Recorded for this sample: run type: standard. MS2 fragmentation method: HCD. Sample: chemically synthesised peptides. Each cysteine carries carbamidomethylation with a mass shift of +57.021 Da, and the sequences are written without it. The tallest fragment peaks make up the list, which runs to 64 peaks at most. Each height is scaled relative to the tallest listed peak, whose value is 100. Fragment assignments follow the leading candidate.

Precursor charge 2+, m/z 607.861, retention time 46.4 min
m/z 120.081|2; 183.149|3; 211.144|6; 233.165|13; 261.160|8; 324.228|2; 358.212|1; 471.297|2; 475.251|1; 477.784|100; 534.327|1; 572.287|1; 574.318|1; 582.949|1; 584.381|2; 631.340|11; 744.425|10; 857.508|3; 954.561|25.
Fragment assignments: 475.251 y4, 574.318 y5, 631.340 y6, 744.425 y7, 857.508 y8, 954.561 y9, 477.784 y9 2+, 534.327 y10 2+, 261.160 b2, 358.212 b3, 471.297 b4, 584.381 b5, 233.165 a2, 183.149 int(LP-CO), 211.144 int(LP), 324.228 int(LPL), 120.081 F immonium
Best match: FLPLIGVEAQK
Posterior probability: 99%
Modifications: none; Calculated monoisotopic mass: 1213.7071 Da; Measured neutral mass: 1213.707 Da; Order taken from the database: E8-K11